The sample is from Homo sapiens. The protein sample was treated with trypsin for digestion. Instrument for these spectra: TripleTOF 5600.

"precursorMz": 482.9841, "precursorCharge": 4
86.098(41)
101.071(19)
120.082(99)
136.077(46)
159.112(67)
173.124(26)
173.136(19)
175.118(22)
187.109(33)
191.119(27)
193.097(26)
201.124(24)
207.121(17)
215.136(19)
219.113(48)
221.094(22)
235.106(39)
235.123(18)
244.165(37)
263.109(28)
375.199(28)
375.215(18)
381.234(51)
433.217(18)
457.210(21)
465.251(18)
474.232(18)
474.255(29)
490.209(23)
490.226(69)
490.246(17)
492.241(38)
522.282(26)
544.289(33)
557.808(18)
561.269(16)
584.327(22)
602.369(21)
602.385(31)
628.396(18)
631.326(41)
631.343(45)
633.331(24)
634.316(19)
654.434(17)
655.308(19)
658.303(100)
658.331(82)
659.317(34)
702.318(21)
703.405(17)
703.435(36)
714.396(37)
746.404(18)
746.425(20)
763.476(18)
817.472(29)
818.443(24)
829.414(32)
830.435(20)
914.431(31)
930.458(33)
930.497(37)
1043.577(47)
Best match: SLGYAYVNFQQPADAER, 0.99
Mods: none
Calculated mass: 1927.9064 Da
Precursor error: +0.4 ppm
Matched intensity: 23%
Precursor neutral mass: 1927.907 Da
Residues whose order the peaks leave open: S1-L2, G3-A5, V7-F9, Q10-P12, A15-E16
What each peak is: 175.118 y1 | 375.199 y3 | 490.226 y4 | 561.269 y5 | 914.431 y8 | 201.124 b2 | 492.241 b5 | 655.308 b6 | 474.232 b5-H2O | 86.098 imm. L/I | 101.071 imm. Q | 120.082 imm. F | 136.077 imm. Y